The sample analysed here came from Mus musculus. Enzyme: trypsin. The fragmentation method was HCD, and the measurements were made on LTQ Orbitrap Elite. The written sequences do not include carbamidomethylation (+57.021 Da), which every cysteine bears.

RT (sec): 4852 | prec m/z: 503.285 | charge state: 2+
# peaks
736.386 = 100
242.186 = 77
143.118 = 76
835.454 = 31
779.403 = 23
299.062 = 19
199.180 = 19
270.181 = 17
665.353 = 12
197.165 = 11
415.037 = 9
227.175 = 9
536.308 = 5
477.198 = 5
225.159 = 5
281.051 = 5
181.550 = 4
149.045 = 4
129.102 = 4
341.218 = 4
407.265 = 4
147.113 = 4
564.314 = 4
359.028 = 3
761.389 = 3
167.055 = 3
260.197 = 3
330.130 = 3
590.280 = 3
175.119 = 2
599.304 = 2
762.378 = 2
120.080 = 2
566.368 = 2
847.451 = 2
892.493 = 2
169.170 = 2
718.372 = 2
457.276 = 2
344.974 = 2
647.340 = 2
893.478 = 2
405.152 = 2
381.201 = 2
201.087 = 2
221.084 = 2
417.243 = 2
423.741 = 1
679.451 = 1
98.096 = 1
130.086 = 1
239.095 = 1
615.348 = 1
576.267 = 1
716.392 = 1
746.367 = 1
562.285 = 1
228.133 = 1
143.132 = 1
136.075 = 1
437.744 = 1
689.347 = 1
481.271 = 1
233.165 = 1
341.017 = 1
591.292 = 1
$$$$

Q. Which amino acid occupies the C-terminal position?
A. It is lysine (K).

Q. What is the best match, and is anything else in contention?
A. ILDAADFIK [95%]

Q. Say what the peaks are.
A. 120.080 (imm F), 129.102 (y1-H2O+), 130.086 (y1-NH3+), 147.113 (y1+), 199.180 (a2+), 227.175 (b2+), 242.186 (y2-H2O+), 260.197 (y2+), 407.265 (y3+), 599.304 (b6+), 647.340 (y6-NH3+), 718.372 (a7+), 746.367 (b7+), 761.389 (y7-H2O+)

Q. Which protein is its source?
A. General transcription factor II-I repeat domain-containing protein 2 (Gtf2ird2, Q99NI3), residues 389 to 397.

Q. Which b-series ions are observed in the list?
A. b2, b6 and b7.